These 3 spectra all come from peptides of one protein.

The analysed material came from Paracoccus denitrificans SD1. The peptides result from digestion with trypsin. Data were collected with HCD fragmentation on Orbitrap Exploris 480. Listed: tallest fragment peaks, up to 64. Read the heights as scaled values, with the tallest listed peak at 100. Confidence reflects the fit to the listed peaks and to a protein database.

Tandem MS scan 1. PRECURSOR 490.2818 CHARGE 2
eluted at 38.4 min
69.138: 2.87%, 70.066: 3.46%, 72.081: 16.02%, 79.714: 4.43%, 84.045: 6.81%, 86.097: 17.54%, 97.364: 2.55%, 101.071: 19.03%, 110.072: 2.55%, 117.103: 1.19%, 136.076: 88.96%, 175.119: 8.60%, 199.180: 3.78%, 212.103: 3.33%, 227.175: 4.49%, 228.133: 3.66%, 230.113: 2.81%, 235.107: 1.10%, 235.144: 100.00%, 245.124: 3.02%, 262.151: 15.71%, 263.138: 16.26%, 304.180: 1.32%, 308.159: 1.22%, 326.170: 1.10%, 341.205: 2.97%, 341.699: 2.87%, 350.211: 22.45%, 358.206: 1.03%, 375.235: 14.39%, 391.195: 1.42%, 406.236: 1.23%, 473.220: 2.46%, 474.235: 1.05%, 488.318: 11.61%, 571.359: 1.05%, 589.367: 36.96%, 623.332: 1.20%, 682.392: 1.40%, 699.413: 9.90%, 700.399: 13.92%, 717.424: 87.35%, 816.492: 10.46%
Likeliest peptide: YVQTLLSR
Probability correct: 99%
Fragment ions: [(175.119, "y1"), (262.151, "y2"), (375.235, "y3"), (488.318, "y4"), (589.367, "y5"), (717.424, "y6"), (816.492, "y7"), (263.138, "b2"), (391.195, "b3"), (358.206, "y3-17"), (571.359, "y5-18"), (699.413, "y6-18"), (350.211, "y6-18(2+)"), (474.235, "b4-18"), (700.399, "b6-18"), (235.144, "a2"), (199.180, "int. LL-28"), (212.103, "int. QT-18"), (227.175, "int. LL"), (228.133, "int. VQ"), (230.113, "int. QT"), (72.081, "imm V"), (84.045, "imm Q-17"), (86.097, "imm L/I"), (101.071, "imm Q"), (136.076, "imm Y")]

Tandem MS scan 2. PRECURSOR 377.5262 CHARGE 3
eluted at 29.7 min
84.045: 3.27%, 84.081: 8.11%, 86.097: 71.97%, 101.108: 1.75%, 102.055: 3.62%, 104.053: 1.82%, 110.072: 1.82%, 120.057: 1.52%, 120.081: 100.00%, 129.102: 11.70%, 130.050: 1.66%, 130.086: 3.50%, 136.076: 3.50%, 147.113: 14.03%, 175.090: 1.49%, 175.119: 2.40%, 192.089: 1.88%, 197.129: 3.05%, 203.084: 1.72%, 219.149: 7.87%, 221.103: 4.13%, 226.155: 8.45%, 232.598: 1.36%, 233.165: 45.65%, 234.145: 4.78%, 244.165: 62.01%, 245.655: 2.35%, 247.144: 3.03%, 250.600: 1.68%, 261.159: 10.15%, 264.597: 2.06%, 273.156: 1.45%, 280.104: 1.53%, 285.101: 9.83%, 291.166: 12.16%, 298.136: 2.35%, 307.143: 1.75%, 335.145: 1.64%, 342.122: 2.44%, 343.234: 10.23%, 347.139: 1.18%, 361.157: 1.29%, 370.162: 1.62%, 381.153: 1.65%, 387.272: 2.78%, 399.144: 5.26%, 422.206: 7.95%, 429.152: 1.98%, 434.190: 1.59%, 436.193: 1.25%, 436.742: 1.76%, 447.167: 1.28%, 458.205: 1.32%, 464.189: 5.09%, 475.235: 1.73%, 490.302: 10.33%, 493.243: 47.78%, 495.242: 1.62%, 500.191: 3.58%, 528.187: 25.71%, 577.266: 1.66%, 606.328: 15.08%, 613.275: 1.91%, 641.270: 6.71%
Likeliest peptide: M(ox)HGGEIFVPK
Probability correct: 99%
Fragment ions: [(147.113, "y1"), (244.165, "y2"), (343.234, "y3"), (490.302, "y4"), (245.655, "y4(2+)"), (285.101, "b2"), (342.122, "b3"), (399.144, "b4"), (528.187, "b5"), (264.597, "b5(2+)"), (641.270, "b6"), (129.102, "y1-18"), (130.086, "y1-17"), (226.155, "y2-18"), (221.103, "b2-64"), (335.145, "b4-64"), (464.189, "b5-64"), (500.191, "a5"), (613.275, "a6"), (197.129, "int. VP"), (219.149, "int. FV-28"), (233.165, "int. IF-28"), (247.144, "int. FV"), (261.159, "int. IF"), (381.153, "int. HGGE"), (84.045, "imm E-18"), (84.081, "imm K-17"), (86.097, "imm L/I"), (101.108, "imm K"), (102.055, "imm E"), (104.053, "imm M"), (110.072, "imm H"), (120.081, "imm F")]

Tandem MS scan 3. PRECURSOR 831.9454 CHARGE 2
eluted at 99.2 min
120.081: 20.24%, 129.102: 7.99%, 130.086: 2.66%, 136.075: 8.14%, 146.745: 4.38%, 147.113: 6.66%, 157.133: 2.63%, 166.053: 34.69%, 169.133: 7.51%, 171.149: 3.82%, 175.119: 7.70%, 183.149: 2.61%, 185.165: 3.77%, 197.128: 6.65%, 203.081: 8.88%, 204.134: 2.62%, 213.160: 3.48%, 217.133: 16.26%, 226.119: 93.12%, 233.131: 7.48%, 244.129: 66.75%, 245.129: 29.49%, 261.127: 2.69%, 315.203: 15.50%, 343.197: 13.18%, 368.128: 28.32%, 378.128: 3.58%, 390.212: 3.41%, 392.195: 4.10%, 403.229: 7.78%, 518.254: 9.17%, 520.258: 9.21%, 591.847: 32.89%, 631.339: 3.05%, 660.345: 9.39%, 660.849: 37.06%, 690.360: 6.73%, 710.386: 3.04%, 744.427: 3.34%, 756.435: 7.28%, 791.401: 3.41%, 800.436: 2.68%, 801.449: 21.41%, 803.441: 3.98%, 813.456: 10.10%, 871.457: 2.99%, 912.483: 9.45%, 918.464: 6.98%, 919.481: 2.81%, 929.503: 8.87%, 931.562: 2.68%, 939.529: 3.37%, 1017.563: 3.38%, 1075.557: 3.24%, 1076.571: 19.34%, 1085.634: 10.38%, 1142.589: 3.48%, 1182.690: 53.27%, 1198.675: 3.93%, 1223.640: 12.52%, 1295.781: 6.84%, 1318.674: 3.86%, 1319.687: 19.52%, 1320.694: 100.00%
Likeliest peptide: GSVVPFFQGLIDQGAK
Probability correct: 99%
Fragment ions: [(147.113, "y1"), (403.229, "y4"), (518.254, "y5"), (631.339, "y6"), (744.427, "y7"), (801.449, "y8"), (929.503, "y9"), (1076.571, "y10"), (1223.640, "y11"), (1320.694, "y12"), (660.849, "y12(2+)"), (710.386, "y13(2+)"), (803.441, "y15(2+)"), (244.129, "b3"), (343.197, "b4"), (129.102, "y1-18"), (130.086, "y1-17"), (912.483, "y9-17"), (226.119, "b3-18"), (315.203, "a4"), (169.133, "int. VP-28"), (197.128, "int. VP"), (217.133, "int. PF-28"), (245.129, "int. PF"), (392.195, "int. PFF"), (520.258, "int. PFFQ"), (690.360, "int. PFFQGL"), (120.081, "imm F")]

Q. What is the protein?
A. Polysaccharide biosynthesis protein CapD (Pden_0093, A1AY66).

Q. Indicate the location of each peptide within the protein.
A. YVQTLLSR (20-27), GSVVPFFQGLIDQGAK (173-188), MHGGEIFVPK (218-227).

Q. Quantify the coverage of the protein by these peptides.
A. In residues: 34 of 333, or 10%.